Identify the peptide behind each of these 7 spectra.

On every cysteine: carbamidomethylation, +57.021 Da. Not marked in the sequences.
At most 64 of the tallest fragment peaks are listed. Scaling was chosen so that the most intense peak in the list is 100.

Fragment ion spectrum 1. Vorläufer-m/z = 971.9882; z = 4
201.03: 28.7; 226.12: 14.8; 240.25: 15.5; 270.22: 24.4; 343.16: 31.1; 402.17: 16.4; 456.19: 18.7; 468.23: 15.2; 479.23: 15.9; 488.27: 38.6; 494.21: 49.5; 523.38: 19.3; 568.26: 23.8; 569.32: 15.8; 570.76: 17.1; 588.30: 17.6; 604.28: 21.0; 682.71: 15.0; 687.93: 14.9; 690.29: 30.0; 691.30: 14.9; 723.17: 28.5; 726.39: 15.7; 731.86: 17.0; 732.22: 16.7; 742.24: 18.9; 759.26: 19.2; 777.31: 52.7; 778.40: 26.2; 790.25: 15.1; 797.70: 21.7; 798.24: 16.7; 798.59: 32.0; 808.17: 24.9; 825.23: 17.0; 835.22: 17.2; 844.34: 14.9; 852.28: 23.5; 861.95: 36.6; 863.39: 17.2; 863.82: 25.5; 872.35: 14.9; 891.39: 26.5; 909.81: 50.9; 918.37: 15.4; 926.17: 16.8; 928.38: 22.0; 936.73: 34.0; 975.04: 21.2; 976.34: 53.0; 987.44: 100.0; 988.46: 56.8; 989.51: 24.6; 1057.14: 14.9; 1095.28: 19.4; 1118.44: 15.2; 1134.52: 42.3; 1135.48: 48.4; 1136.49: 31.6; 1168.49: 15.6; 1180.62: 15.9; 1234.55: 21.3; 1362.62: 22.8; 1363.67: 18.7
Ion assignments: 488.27 y(5) | 690.29 y(7) +SD | 777.31 y(8) +S | 987.44 y(10) +PL | 494.21 y(10)++ | 1134.52 y(11) +F | 1362.62 y(13) +EV | 201.03 b(2) +VT | 790.25 b(8) | 759.26 y(8)-H2O | 456.19 b(4)-H2O | 604.28 a(6) | 872.35 y(9)-H2O or b(16)++ | 691.30 y(7) 13C | 778.40 y(8) 13C | 988.46 y(10) 13C | 1363.67 y(13) 13C
Match: VTSWGTASYQTGDKNFLIGTGPAAVEVFPLSSDGLGNK
Probability correct: 90%

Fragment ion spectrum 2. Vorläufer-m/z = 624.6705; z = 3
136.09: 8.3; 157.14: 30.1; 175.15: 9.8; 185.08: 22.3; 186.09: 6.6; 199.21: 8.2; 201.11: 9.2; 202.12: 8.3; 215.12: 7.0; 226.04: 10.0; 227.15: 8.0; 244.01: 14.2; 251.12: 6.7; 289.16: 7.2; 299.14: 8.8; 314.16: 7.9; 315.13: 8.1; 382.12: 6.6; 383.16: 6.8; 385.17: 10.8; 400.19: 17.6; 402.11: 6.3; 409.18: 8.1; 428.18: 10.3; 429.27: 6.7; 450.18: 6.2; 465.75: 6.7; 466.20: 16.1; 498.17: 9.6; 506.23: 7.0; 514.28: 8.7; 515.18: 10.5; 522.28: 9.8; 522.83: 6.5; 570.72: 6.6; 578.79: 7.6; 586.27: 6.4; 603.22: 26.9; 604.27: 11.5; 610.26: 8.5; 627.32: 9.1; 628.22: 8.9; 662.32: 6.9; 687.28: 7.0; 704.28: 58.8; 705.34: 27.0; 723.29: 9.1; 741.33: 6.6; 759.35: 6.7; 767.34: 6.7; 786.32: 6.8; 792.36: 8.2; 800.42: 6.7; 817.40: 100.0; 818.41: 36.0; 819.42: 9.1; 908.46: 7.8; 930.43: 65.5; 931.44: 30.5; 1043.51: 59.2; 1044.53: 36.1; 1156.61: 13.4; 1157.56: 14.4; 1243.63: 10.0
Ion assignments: 175.15 y(1) +R | 466.20 y(3) +YQ | 603.22 y(4) +H | 704.28 y(5) +T | 817.40 y(6) +I | 930.43 y(7) +I | 465.75 y(7)++ | 1043.51 y(8) +L | 522.28 y(8)++ | 1156.61 y(9) +L | 578.79 y(9)++ | 1243.63 y(10) +S | 723.29 y(12)++ +SN | 185.08 b(2) +LA | 299.14 b(3) +N | 428.18 b(4) +E | 515.18 b(5) +S | 315.13 b(6)++ +N | 586.27 y(4)-NH3 | 687.28 y(5)-NH3 | 800.42 y(6)-NH3 | 498.17 b(5)-NH3 | 400.19 a(4) | 157.14 a(2) or y(1)-H2O | 136.09 Y immonium | 604.27 y(4) 13C | 705.34 y(5) 13C | 818.41 y(6) 13C | 931.44 y(7) 13C | 1044.53 y(8) 13C
Match: LANESNSLLIITHYQR
Probability correct: 99%

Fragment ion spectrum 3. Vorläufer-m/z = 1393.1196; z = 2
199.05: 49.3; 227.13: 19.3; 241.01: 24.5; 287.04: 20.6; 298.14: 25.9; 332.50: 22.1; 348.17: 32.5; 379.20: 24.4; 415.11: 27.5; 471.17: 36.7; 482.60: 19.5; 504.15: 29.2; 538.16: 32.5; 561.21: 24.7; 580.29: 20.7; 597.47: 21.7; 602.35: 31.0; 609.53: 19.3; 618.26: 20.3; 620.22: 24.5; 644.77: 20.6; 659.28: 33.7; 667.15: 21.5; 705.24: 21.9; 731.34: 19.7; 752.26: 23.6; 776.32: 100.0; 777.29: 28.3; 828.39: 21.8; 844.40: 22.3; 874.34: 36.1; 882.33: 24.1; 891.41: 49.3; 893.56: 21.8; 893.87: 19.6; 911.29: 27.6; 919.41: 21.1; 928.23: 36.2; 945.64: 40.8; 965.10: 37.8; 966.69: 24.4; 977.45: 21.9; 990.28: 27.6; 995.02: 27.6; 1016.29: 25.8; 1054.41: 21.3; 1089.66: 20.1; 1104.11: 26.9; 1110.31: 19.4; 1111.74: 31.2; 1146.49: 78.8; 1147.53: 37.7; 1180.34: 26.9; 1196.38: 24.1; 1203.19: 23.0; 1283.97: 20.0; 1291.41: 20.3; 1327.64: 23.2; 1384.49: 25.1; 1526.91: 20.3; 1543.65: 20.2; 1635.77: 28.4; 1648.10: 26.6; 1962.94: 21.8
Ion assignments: 504.15 y(4) | 561.21 y(5) +G | 618.26 y(6) +G | 776.32 y(8) +GT | 891.41 y(9) +D | 1089.66 y(11) +VV | 1146.49 y(12) +G | 1543.65 y(15) +YAY | 874.34 y(9)-NH3 | 1327.64 y(25)-H2O++ | 298.14 b(3)-H2O | 538.16 a(5) | 990.28 y(10) or b(9)-H2O | 777.29 y(8) 13C | 1147.53 y(12) 13C
Match: LTTYSSPEESM(ox)YAYGVVDGTGGGNWK
Probability correct: 90%

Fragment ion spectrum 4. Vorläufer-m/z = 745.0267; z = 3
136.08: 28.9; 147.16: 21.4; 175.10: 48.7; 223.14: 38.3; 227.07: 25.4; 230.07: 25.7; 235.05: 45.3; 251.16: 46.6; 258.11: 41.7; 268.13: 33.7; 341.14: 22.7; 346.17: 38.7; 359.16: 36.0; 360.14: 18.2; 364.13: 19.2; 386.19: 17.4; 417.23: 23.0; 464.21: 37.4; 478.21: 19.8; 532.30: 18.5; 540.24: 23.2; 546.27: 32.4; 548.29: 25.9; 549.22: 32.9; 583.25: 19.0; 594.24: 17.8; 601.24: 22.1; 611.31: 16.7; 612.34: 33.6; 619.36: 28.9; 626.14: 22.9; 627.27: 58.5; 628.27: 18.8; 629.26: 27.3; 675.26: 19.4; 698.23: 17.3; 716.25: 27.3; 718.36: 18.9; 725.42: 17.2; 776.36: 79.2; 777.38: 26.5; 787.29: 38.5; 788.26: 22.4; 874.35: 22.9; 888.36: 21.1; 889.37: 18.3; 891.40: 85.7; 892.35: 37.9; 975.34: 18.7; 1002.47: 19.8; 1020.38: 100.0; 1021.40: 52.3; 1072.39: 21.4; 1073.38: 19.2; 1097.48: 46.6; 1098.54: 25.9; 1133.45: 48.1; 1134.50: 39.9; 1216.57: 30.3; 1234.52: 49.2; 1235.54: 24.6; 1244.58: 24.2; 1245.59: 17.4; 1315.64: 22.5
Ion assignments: 175.10 y(1) +R | 417.23 y(3) +IE | 546.27 y(4) +E | 675.26 y(5) +E | 776.36 y(6) +T | 891.40 y(7) +D | 1020.38 y(8) +E | 1133.45 y(9) +L | 1234.52 y(10) +T | 698.23 y(11)++ +C | 629.26 b(7) | 874.35 y(7)-NH3 | 1002.47 y(8)-H2O | 540.24 b(6)-H2O | 611.31 b(7)-H2O | 725.42 b(8)-NH3 | 777.38 y(6) 13C | 892.35 y(7) 13C | 1021.40 y(8) 13C | 1134.50 y(9) 13C | 1235.54 y(10) 13C
Match: AALTNSAIPCTLEDTEEIER
Probability correct: 99%

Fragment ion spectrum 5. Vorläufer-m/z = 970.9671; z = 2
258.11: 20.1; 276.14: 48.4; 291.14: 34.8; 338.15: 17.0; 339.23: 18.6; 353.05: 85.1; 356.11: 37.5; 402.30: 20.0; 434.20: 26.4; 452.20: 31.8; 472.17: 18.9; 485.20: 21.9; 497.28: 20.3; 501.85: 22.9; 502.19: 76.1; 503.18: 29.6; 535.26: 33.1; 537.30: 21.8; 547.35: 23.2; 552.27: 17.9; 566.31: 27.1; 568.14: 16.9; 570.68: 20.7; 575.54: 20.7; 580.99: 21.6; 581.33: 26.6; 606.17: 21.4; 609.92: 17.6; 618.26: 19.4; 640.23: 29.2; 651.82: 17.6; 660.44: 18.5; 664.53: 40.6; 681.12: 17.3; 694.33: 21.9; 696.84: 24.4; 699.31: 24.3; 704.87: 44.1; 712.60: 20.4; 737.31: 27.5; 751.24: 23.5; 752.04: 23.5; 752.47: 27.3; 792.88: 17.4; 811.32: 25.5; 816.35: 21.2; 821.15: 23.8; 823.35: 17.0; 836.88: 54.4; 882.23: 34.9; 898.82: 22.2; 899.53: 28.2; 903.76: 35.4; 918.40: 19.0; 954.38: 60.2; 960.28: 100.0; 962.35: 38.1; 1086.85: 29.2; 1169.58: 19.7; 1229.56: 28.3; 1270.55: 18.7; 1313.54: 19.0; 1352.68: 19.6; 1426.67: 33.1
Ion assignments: 276.14 y(2) +EK | 502.19 y(4) +PE | 1229.56 y(11) | 353.05 b(3) +NTH | 452.20 b(4) +V | 258.11 y(2)-H2O | 485.20 y(4)-NH3 | 434.20 b(4)-H2O | 547.35 b(5)-H2O | 694.33 b(6)-H2O | 751.24 b(7)-H2O | 537.30 a(5) | 962.35 precursor-H2O++ | 503.18 y(4) 13C
Match: NTHVIM(ox)GEVVDIDPEEK
Probability correct: 90%

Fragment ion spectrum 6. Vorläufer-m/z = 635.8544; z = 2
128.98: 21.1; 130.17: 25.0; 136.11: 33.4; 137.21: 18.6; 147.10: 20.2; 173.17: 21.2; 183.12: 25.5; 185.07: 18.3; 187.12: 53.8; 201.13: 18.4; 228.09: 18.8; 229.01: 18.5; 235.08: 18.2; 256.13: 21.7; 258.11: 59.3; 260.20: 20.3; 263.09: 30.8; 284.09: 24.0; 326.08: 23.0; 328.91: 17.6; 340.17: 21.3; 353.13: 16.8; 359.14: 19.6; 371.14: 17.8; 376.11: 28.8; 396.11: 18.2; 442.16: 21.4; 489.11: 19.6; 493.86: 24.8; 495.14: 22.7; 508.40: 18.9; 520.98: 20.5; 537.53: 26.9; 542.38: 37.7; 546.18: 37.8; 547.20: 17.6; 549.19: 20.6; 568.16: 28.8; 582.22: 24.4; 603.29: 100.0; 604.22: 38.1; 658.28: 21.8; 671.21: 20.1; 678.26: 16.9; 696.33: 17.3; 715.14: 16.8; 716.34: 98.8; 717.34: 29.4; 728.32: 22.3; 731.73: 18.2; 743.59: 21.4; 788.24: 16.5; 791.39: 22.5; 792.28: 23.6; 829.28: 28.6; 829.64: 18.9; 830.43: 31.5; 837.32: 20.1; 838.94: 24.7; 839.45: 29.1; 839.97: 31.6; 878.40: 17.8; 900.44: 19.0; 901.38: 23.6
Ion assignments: 147.10 y(1) +K | 546.18 y(6) | 603.29 y(7) +G | 716.34 y(8) +I | 829.28 y(9) +I | 900.44 y(10) +A | 187.12 b(2) +GE | 258.11 b(3) +A | 371.14 b(4) +L | 442.16 b(5) +A | 128.98 y(1)-H2O | 353.13 b(4)-H2O | 547.20 y(6) 13C | 604.22 y(7) 13C | 717.34 y(8) 13C
Match: GEALAIIGPSGTGK
Probability correct: 99%

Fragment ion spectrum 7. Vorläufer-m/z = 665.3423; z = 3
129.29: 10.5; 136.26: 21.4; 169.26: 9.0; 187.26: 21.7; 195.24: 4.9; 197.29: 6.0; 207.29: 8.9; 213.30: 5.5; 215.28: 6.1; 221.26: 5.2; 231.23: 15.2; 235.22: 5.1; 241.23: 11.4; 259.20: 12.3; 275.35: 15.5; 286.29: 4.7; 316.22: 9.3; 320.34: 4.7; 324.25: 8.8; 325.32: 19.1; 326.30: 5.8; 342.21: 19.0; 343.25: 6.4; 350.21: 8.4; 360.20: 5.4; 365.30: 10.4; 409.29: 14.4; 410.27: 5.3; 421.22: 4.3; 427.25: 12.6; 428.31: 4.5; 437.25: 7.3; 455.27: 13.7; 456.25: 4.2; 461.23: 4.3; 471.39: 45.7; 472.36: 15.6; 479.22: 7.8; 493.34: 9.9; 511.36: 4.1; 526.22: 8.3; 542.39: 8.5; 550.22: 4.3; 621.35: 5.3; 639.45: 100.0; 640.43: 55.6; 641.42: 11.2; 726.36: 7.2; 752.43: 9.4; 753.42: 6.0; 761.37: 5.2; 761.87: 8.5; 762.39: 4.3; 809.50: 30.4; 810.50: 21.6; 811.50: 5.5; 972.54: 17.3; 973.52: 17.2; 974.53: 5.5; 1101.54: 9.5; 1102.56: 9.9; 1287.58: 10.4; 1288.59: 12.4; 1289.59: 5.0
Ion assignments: 275.35 y(2) +KK | 471.39 y(4) +PV | 542.39 y(5) +A | 639.45 y(6) +P | 320.34 y(6)++ | 752.43 y(7) +I | 809.50 y(8) +G | 972.54 y(9) +Y | 1101.54 y(10) +E | 1287.58 y(12) +GE | 761.87 y(14)++ +AY | 259.20 b(2) +EE | 360.20 b(3) +T | 621.35 y(6)-H2O | 241.23 b(2)-H2O | 342.21 b(3)-H2O | 455.27 b(4)-H2O | 526.22 b(5)-H2O | 231.23 a(2) | 136.26 Y immonium | 456.25 b(4)-H2O 13C | 472.36 y(4) 13C | 640.43 y(6) 13C
Match: EETIAYGEEYGIPAPVKK
Probability correct: 99%

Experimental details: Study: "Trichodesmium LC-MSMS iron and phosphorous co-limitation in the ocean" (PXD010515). Biological source: Trichodesmium erythraeum IMS101. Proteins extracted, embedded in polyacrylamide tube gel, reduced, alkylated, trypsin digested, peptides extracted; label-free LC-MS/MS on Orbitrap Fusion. Cleavage enzyme: trypsin. Mass spectrometer used: Orbitrap Fusion. Fragment tolerance: 0.5 m/z.